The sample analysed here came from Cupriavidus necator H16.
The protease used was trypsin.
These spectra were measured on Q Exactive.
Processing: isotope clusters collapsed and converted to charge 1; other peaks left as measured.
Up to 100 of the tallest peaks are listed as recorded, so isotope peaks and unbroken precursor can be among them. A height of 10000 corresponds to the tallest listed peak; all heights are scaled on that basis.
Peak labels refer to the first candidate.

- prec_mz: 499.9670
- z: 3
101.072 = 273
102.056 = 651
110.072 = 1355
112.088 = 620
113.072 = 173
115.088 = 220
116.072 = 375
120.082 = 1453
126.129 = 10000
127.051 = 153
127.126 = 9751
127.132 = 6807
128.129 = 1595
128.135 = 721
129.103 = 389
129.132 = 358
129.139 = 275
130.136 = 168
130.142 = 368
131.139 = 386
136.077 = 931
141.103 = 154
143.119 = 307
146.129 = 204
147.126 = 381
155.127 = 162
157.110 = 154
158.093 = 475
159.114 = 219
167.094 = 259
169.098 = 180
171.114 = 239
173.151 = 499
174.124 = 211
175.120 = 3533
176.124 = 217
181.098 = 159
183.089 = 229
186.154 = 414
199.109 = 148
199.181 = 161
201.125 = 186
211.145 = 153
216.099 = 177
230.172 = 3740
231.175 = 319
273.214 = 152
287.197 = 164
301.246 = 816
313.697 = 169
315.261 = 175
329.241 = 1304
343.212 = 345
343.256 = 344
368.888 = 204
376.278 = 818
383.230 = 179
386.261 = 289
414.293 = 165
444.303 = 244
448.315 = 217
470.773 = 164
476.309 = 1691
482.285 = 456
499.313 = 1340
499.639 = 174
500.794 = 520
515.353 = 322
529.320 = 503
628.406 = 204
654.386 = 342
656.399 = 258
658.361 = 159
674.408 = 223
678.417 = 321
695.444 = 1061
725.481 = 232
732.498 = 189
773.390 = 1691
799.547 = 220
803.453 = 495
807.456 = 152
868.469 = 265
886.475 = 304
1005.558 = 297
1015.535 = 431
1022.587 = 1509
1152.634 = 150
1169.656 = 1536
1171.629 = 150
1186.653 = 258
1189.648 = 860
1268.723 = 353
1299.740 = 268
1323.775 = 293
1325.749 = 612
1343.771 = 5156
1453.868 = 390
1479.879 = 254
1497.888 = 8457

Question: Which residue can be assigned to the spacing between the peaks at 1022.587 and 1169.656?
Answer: Peak-to-peak difference 147.069; matches phenylalanine (F), residue mass 147.068.

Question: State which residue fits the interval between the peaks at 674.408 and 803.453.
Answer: The distance between the peaks is 129.045, which fits the residue mass of glutamate (E), 129.043.

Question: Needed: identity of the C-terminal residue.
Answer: Arginine (R).

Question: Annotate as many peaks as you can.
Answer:
  102.056 E immonium
  112.088 R-NH3 immonium
  120.082 F immonium
  126.129 reporter
  127.126 reporter
  127.132 reporter
  128.129 reporter
  128.135 reporter
  129.132 reporter
  129.139 reporter
  130.136 reporter
  130.142 reporter
  131.139 reporter
  136.077 Y immonium
  157.110 y1-H2O+
  158.093 y1-NH3+
  175.120 y1+
  176.124 y1+ 13C
  230.172 cleaved tag
  231.175 cleaved tag 13C
  301.246 a1+
  329.241 b1+
  448.315 a2+
  476.309 b2+
  515.353 y2-NH3+
  656.399 b4-H2O+
  674.408 b4+
  678.417 y3-NH3+
  695.444 y3+
  803.453 b5+
  807.456 y4-NH3+
  1005.558 y6-NH3+
  1022.587 y6+
  1152.634 y7-NH3+
  1169.656 y7+
  1323.775 b7+
  1497.888 parent+

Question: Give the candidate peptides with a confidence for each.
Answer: [TMT6plex]-VFPTEYK[TMT6plex]R
Estimated probability: 0.98
Close rivals: nothing close

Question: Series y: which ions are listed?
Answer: y1, y3, y6 and y7.

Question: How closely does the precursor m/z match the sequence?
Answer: The calculated m/z is 499.9658, so the error is +2.3 ppm.

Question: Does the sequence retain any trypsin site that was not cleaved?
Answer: No cut occurred after K7, so the count is 1.